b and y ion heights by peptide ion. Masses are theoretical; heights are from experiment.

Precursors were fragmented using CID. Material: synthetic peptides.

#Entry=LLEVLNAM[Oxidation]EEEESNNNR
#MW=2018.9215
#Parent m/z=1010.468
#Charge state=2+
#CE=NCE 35
m/z & rel. int. & Annotation \\
289.162 & 20 & y2 \\
356.218 & 60 & b3 \\
403.205 & 70 & y3 \\
455.286 & 180 & b4 \\
517.248 & 160 & y4 \\
568.370 & 150 & b5 \\
604.280 & 530 & y5 \\
682.413 & 90 & b6 \\
726.786 & 30 & y12(2+) \\
733.322 & 550 & y6 \\
753.451 & 160 & b7 \\
783.328 & 40 & y13(2+) \\
832.863 & 190 & y14(2+) \\
862.365 & 390 & y7 \\
897.384 & 230 & y15(2+) \\
900.486 & 200 & b8 \\
953.926 & 100 & y16(2+) \\
991.408 & 340 & y8 \\
1029.529 & 30 & b9 \\
1120.450 & 430 & y9 \\
1158.571 & 270 & b10 \\
1267.486 & 570 & y10 \\
1287.614 & 330 & b11 \\
1338.523 & 520 & y11 \\
1416.656 & 330 & b12 \\
1452.566 & 1000 & y12 \\
1503.688 & 130 & b13 \\
1565.650 & 430 & y13 \\
1617.731 & 70 & b14 \\
1664.718 & 60 & y14 \\
1731.774 & 40 & b15 \\
1793.761 & 10 & y15 \\

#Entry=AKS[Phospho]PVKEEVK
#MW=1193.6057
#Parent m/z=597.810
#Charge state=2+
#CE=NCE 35
m/z & rel. int. & Annotation \\
200.139 & 230 & b2 \\
246.181 & 320 & y2 \\
282.133 & 20 & b5(2+) \\
316.684 & 20 & y5(2+) \\
346.181 & 10 & b6(2+) \\
367.138 & 60 & b3 \\
375.224 & 50 & y3 \\
414.745 & 50 & y7(2+) \\
464.190 & 40 & b4 \\
475.223 & 20 & b8(2+) \\
498.244 & 230 & y8(2+) \\
504.266 & 1000 & y4 \\
524.757 & 130 & b9(2+) \\
562.292 & 120 & y9(2+) \\
563.259 & 110 & b5 \\
632.361 & 70 & y5 \\
691.354 & 70 & b6 \\
731.430 & 20 & y6 \\
820.396 & 10 & b7 \\
828.483 & 500 & y7 \\
949.439 & 310 & b8 \\
995.481 & 120 & y8 \\
1048.507 & 160 & b9 \\

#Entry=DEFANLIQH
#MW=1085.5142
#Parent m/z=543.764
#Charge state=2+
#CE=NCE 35
m/z & rel. int. & Annotation \\
156.077 & 81 & y1 \\
245.077 & 616 & b2 \\
284.135 & 192 & y2 \\
312.677 & 20 & y5(2+) \\
348.195 & 20 & y6(2+) \\
392.145 & 404 & b3 \\
397.219 & 778 & y3 \\
421.730 & 495 & y7(2+) \\
463.182 & 465 & b4 \\
486.251 & 91 & y8(2+) \\
510.303 & 344 & y4 \\
577.225 & 101 & b5 \\
624.346 & 707 & y5 \\
690.309 & 333 & b6 \\
695.383 & 768 & y6 \\
803.393 & 162 & b7 \\
842.452 & 1000 & y7 \\
931.452 & 121 & b8 \\

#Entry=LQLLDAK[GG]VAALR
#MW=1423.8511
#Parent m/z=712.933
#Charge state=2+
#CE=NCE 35
m/z & rel. int. & Annotation \\
242.150 & 420 & b2 \\
288.203 & 180 & y2 \\
355.234 & 520 & b3 \\
359.240 & 490 & y3 \\
386.245 & 10 & y6(2+) \\
421.764 & 20 & y7(2+) \\
430.277 & 520 & y4 \\
468.318 & 140 & b4 \\
479.277 & 70 & y8(2+) \\
498.298 & 20 & b8(2+) \\
529.346 & 450 & y5 \\
535.819 & 70 & y9(2+) \\
569.335 & 10 & b10(2+) \\
583.345 & 250 & b5 \\
592.362 & 770 & y10(2+) \\
625.877 & 40 & b11(2+) \\
654.382 & 110 & b6 \\
656.391 & 240 & y11(2+) \\
771.484 & 410 & y6 \\
842.521 & 530 & y7 \\
896.520 & 230 & b7 \\
957.548 & 1000 & y8 \\
995.588 & 300 & b8 \\
1066.625 & 350 & b9 \\
1070.632 & 640 & y9 \\
1137.663 & 190 & b10 \\
1183.716 & 600 & y10 \\
1250.747 & 240 & b11 \\

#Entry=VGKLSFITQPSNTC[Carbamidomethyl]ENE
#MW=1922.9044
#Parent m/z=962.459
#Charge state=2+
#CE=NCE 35
m/z & rel. int. & Annotation \\
398.276 & 40 & b4 \\
485.308 & 60 & b5 \\
536.313 & 30 & b10(2+) \\
551.177 & 40 & y4 \\
579.830 & 10 & b11(2+) \\
632.377 & 160 & b6 \\
636.851 & 20 & b12(2+) \\
652.224 & 50 & y5 \\
687.375 & 50 & b13(2+) \\
745.461 & 460 & b7 \\
766.267 & 60 & y6 \\
767.390 & 60 & b14(2+) \\
831.911 & 130 & b15(2+) \\
846.508 & 290 & b8 \\
853.299 & 80 & y7 \\
884.415 & 50 & y15(2+) \\
888.933 & 180 & b16(2+) \\
912.925 & 100 & y16(2+) \\
950.352 & 1000 & y8 \\
974.567 & 630 & b9 \\
1071.620 & 20 & b10 \\
1078.411 & 150 & y9 \\
1158.652 & 30 & b11 \\
1179.458 & 270 & y10 \\
1272.695 & 70 & b12 \\
1292.542 & 100 & y11 \\
1373.742 & 50 & b13 \\
1439.611 & 50 & y12 \\
1526.643 & 20 & y13 \\
1533.773 & 10 & b14 \\
1639.727 & 10 & y14 \\
1662.816 & 20 & b15 \\

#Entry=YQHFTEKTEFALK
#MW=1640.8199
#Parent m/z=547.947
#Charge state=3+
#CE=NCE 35
m/z & rel. int. & Annotation \\
260.197 & 10 & y2 \\
292.129 & 90 & b2 \\
354.700 & 20 & y6(2+) \\
418.747 & 20 & y7(2+) \\
429.188 & 40 & b3 \\
467.725 & 20 & b7(2+) \\
478.302 & 50 & y4 \\
483.269 & 10 & y8(2+) \\
518.248 & 40 & b8(2+) \\
533.793 & 60 & y9(2+) \\
576.257 & 20 & b4 \\
582.770 & 30 & b9(2+) \\
607.345 & 180 & y5 \\
656.304 & 40 & b10(2+) \\
675.856 & 1000 & y11(2+) \\
677.304 & 160 & b5 \\
691.822 & 40 & b11(2+) \\
708.393 & 100 & y6 \\
739.886 & 70 & y12(2+) \\
748.364 & 80 & b12(2+) \\
806.347 & 40 & b6 \\
836.488 & 10 & y7 \\
934.442 & 20 & b7 \\
1066.578 & 20 & y9 \\

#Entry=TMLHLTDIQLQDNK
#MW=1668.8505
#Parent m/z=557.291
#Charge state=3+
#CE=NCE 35
m/z & rel. int. & Annotation \\
233.095 & 30 & b2 \\
242.123 & 40 & b4(2+) \\
261.156 & 80 & y2 \\
309.166 & 110 & y5(2+) \\
346.180 & 20 & b3 \\
349.189 & 30 & b6(2+) \\
373.196 & 180 & y6(2+) \\
376.183 & 160 & y3 \\
406.702 & 60 & b7(2+) \\
429.738 & 80 & y7(2+) \\
463.244 & 420 & b8(2+) \\
483.238 & 30 & b4 \\
487.251 & 110 & y8(2+) \\
504.241 & 590 & y4 \\
527.273 & 1000 & b9(2+) \\
537.775 & 50 & y9(2+) \\
583.816 & 500 & b10(2+) \\
594.317 & 10 & y10(2+) \\
596.323 & 30 & b5 \\
617.325 & 770 & y5 \\
647.845 & 170 & b11(2+) \\
662.846 & 30 & y11(2+) \\
697.370 & 90 & b6 \\
705.358 & 110 & b12(2+) \\
719.388 & 280 & y12(2+) \\
745.384 & 300 & y6 \\
762.380 & 160 & b13(2+) \\
784.909 & 20 & y13(2+) \\
812.397 & 210 & b7 \\
858.468 & 10 & y7 \\
925.481 & 240 & b8 \\
973.495 & 20 & y8 \\
1053.540 & 120 & b9 \\
1166.624 & 10 & b10 \\

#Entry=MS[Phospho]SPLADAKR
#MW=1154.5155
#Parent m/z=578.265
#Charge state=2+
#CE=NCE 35
m/z & rel. int. & Annotation \\
175.119 & 60 & y1 \\
280.661 & 40 & y5(2+) \\
299.046 & 50 & b2 \\
303.214 & 40 & y2 \\
337.203 & 20 & y6(2+) \\
374.251 & 210 & y3 \\
385.730 & 870 & y7(2+) \\
386.078 & 50 & b3 \\
429.246 & 540 & y8(2+) \\
483.131 & 20 & b4 \\
489.278 & 140 & y4 \\
491.209 & 100 & b9(2+) \\
512.745 & 140 & y9(2+) \\
560.315 & 1000 & y5 \\
596.215 & 30 & b5 \\
667.252 & 80 & b6 \\
673.399 & 20 & y6 \\
770.452 & 180 & y7 \\
782.279 & 100 & b7 \\
857.484 & 80 & y8 \\
981.411 & 40 & b9 \\

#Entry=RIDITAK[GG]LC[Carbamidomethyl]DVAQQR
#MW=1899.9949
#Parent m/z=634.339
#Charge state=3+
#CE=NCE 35
m/z & rel. int. & Annotation \\
270.192 & 40 & b2 \\
300.179 & 10 & b5(2+) \\
303.178 & 160 & y2 \\
385.219 & 220 & b3 \\
431.236 & 330 & y3 \\
438.703 & 120 & y7(2+) \\
456.767 & 100 & b7(2+) \\
495.245 & 180 & y8(2+) \\
498.303 & 400 & b4 \\
502.273 & 800 & y4 \\
513.309 & 190 & b8(2+) \\
593.324 & 170 & b9(2+) \\
599.351 & 510 & b5 \\
601.342 & 550 & y5 \\
616.314 & 470 & y9(2+) \\
650.838 & 120 & b10(2+) \\
651.833 & 150 & y10(2+) \\
670.388 & 820 & b6 \\
700.372 & 320 & b11(2+) \\
702.357 & 50 & y11(2+) \\
716.369 & 660 & y6 \\
735.890 & 130 & b12(2+) \\
758.899 & 100 & y12(2+) \\
799.920 & 150 & b13(2+) \\
816.412 & 30 & y13(2+) \\
863.949 & 70 & b14(2+) \\
872.954 & 30 & y14(2+) \\
876.399 & 1000 & y7 \\
912.526 & 240 & b7 \\
989.483 & 340 & y8 \\
1025.610 & 140 & b8 \\

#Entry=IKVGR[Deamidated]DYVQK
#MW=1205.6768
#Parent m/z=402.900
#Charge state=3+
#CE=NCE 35
m/z & rel. int. & Annotation \\
147.113 & 20 & y1 \\
242.186 & 160 & b2 \\
269.155 & 90 & y4(2+) \\
275.171 & 30 & y2 \\
326.669 & 80 & y5(2+) \\
335.698 & 30 & b6(2+) \\
341.255 & 10 & b3 \\
374.240 & 120 & y3 \\
433.722 & 10 & y7(2+) \\
483.256 & 1000 & y8(2+) \\
530.793 & 20 & b9(2+) \\
537.303 & 60 & y4 \\
547.304 & 240 & y9(2+) \\
652.330 & 90 & y5 \\
670.388 & 10 & b6 \\

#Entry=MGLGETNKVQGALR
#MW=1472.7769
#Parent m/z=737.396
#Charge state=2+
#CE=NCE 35
m/z & rel. int. & Annotation \\
288.203 & 60 & y2 \\
302.153 & 50 & b3 \\
359.175 & 50 & b4 \\
386.245 & 30 & y7(2+) \\
416.262 & 240 & y4 \\
443.267 & 40 & y8(2+) \\
488.217 & 50 & b5 \\
493.791 & 90 & y9(2+) \\
529.769 & 20 & b10(2+) \\
544.320 & 530 & y5 \\
558.279 & 40 & b11(2+) \\
586.823 & 500 & y11(2+) \\
589.265 & 20 & b6 \\
593.798 & 30 & b12(2+) \\
643.389 & 1000 & y6 \\
650.340 & 20 & b13(2+) \\
671.875 & 410 & y13(2+) \\
703.308 & 50 & b7 \\
771.484 & 230 & y7 \\
831.403 & 120 & b8 \\
885.526 & 370 & y8 \\
930.471 & 230 & b9 \\
986.574 & 620 & y9 \\
1058.530 & 130 & b10 \\
1115.551 & 110 & b11 \\
1172.638 & 210 & y11 \\
1186.589 & 70 & b12 \\
1299.673 & 120 & b13 \\
1342.744 & 20 & y13 \\

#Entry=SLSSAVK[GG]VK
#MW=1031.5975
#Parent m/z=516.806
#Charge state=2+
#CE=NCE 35
m/z & rel. int. & Annotation \\
147.113 & 10 & y1 \\
201.123 & 250 & b2 \\
246.181 & 80 & y2 \\
288.155 & 90 & b3 \\
329.716 & 10 & y5(2+) \\
375.187 & 20 & b4 \\
416.748 & 560 & y7(2+) \\
446.225 & 110 & b5 \\
473.290 & 20 & y8(2+) \\
488.319 & 410 & y3 \\
545.293 & 70 & b6 \\
587.388 & 570 & y4 \\
658.425 & 230 & y5 \\
745.457 & 310 & y6 \\
787.431 & 90 & b7 \\
832.489 & 1000 & y7 \\
886.499 & 140 & b8 \\

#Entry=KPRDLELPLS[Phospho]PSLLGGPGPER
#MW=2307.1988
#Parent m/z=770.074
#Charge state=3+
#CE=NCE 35
m/z & rel. int. & Annotation \\
226.155 & 80 & b2 \\
278.148 & 40 & y5(2+) \\
304.162 & 10 & y2 \\
382.256 & 50 & b3 \\
391.711 & 10 & y8(2+) \\
401.214 & 110 & y3 \\
426.751 & 70 & b7(2+) \\
448.253 & 20 & y9(2+) \\
458.236 & 60 & y4 \\
475.277 & 100 & b8(2+) \\
491.769 & 20 & y10(2+) \\
497.283 & 80 & b4 \\
531.819 & 220 & b9(2+) \\
540.296 & 320 & y11(2+) \\
555.289 & 210 & y5 \\
610.367 & 90 & b5 \\
612.310 & 200 & y6 \\
615.318 & 170 & b10(2+) \\
623.795 & 50 & y12(2+) \\
663.844 & 70 & b11(2+) \\
669.331 & 810 & y7 \\
680.337 & 570 & y13(2+) \\
707.361 & 230 & b12(2+) \\
728.863 & 1000 & y14(2+) \\
739.410 & 320 & b6 \\
782.416 & 360 & y8 \\
785.405 & 80 & y15(2+) \\
820.445 & 290 & b14(2+) \\
848.955 & 100 & b15(2+) \\
849.927 & 90 & y16(2+) \\
852.494 & 800 & b7 \\
877.466 & 80 & b16(2+) \\
895.500 & 200 & y9 \\
906.469 & 100 & y17(2+) \\
925.992 & 40 & b17(2+) \\
949.547 & 40 & b8 \\
954.503 & 130 & b18(2+) \\
963.982 & 70 & y18(2+) \\
982.532 & 150 & y10 \\
1003.030 & 30 & b19(2+) \\
1042.033 & 480 & y19(2+) \\
1062.631 & 130 & b9 \\
1067.551 & 80 & b20(2+) \\
1079.584 & 360 & y11 \\
1090.559 & 50 & y20(2+) \\
1229.629 & 60 & b10 \\
1246.583 & 70 & y12 \\
1359.667 & 20 & y13 \\
1456.720 & 20 & y14 \\